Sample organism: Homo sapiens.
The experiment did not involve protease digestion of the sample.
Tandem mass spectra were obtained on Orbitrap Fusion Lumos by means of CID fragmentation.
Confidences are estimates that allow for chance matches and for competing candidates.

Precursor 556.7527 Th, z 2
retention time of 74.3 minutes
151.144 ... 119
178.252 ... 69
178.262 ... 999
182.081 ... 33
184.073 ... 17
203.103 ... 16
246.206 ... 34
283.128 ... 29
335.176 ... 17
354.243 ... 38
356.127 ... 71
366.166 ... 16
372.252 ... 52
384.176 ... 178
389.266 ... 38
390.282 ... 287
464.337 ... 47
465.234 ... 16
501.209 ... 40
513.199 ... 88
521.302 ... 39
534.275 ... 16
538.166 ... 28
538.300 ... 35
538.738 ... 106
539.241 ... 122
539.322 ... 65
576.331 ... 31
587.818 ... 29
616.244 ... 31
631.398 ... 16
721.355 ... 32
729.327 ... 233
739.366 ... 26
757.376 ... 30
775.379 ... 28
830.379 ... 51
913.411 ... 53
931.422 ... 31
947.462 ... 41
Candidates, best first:
#1 [Gln->pyro-Glu]-QPM[Oxidation]PYLTTY (confidence 0.99)
Chemical formula: C52H73N9O16S
Theoretical neutral mass: 1111.4896 Da
Bond coverage: 5 of 8
Ions assigned: y1 at 182.081 | y2 at 283.128 | b3 at 356.127 | y3-H2O at 366.166 | y3 at 384.176 | b5 at 616.244 | b6 at 729.327 | y6-H2O at 739.366 | y6 at 757.376 | b7 at 830.379 | b8-H2O at 913.411 | b8 at 931.422